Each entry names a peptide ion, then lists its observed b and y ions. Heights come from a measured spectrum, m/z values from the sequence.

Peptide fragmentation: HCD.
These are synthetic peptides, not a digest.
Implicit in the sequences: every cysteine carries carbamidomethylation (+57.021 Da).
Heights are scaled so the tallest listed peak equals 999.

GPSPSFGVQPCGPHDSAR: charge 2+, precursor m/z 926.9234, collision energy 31
155.08 80 b2
175.12 50 y1
242.11 70 b3
246.16 10 y2
333.19 220 y3
339.17 10 b4
426.20 10 b5
448.22 80 y4
498.72 10 y9++
562.75 10 y10++
573.27 40 b6
612.28 10 y11++
630.29 10 b7
682.33 60 y6
714.33 50 y13++
729.36 50 b8
739.35 120 y7
806.37 280 y15++
849.89 30 y16++
857.42 70 b9
899.38 40 y8
996.43 999 y9
1124.49 270 y10
1223.56 90 y11
1280.58 240 y12
1427.65 60 y13
1514.68 40 y14
1611.73 30 y15
1698.77 40 y16

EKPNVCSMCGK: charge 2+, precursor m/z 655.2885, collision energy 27
147.11 10 y1
204.13 40 y2
258.14 30 b2
364.16 50 y3
495.21 20 y4
526.72 779 y9++
568.31 30 b5
582.24 70 y5
590.77 100 y10++
742.27 170 y6
841.34 80 y7
955.38 60 y8
1052.43 999 y9
1106.44 10 b9
1163.46 10 b10

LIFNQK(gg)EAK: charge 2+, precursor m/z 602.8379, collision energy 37
147.11 130 y1
218.15 150 y2
227.18 400 b2
347.19 100 y3
374.24 20 b3
416.22 20 y6++
488.29 10 b4
489.75 50 y7++
589.33 420 y4
717.39 240 y5
831.43 529 y6
978.50 999 y7
1091.58 100 y8

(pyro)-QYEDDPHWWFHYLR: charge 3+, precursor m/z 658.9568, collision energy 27
175.12 40 y1
275.10 230 b2
288.20 40 y2
294.67 130 y4++
368.20 60 y5++
404.15 130 b3
451.27 160 y3
461.24 90 y6++
519.17 60 b4
554.28 160 y7++
588.33 180 y4
622.81 220 y8++
634.20 30 b5
671.34 999 y9++
728.85 100 y10++
735.39 100 y5
762.80 20 b11++
786.36 290 y11++
850.88 160 y12++
868.31 40 b7
921.47 70 y6
1054.39 20 b8
1107.55 90 y7
1240.47 20 b9
1387.54 20 b10

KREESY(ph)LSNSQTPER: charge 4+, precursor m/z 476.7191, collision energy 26
175.12 130 y1
201.11 160 y3++
251.63 30 y4++
285.20 20 b2
304.16 20 y2
358.49 20 b8+++
401.21 999 y3
425.52 240 b10+++
437.18 120 b6++
468.20 529 b11+++
493.72 180 b7++
501.89 160 b12+++
502.26 549 y4
537.24 150 b8++
594.26 390 b9++
630.32 60 y5
637.77 320 y10++
701.80 110 b11++

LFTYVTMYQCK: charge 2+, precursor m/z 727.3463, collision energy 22
147.11 40 y1
261.16 460 b2
307.14 120 y2
362.21 270 b3
435.20 130 y3
525.27 90 b4
546.75 20 y8++
597.27 170 y9++
598.27 290 y4
624.34 180 b5
670.80 60 y10++
725.39 60 b6
729.31 280 y5
830.35 999 y6
856.43 40 b7
929.42 549 y7
1019.49 30 b8
1092.49 360 y8
1147.55 20 b9
1193.53 719 y9
1307.58 10 b10
1340.60 40 y10

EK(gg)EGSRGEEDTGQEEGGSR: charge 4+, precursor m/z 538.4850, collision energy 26
175.12 30 y1
253.12 10 y5++
262.15 40 y2
317.64 40 y6++
319.17 130 y3
372.19 30 b2
376.19 999 y4
381.67 40 y7++
444.86 30 b11+++
463.87 30 b12+++
494.23 10 b8++
501.23 30 b3
505.24 619 y5
506.55 40 b13+++
549.57 70 b14+++
558.75 30 b9++
616.26 370 b10++
634.28 639 y6
645.28 20 b5
647.26 20 y12++
666.79 450 b11++
695.30 539 b12++
759.33 549 b13++
762.34 50 y7
797.34 10 y15++
819.36 30 y8
823.85 310 b14++

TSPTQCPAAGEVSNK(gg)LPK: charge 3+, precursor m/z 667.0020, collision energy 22
147.11 57 y1
189.09 200 b2
244.17 200 y2
357.25 57 y3
400.73 29 y6++
450.27 114 y7++
515.25 29 b5
543.30 57 y9++
578.82 29 y10++
662.86 114 y12++
675.28 57 b6
713.43 86 y5
742.88 200 y13++
800.46 314 y6
806.91 57 y14++
857.43 114 y15++
899.53 114 y7
905.96 999 y16++
914.40 29 b9
1085.59 86 y9
1100.47 57 b11
1156.63 29 y10
1324.72 29 y12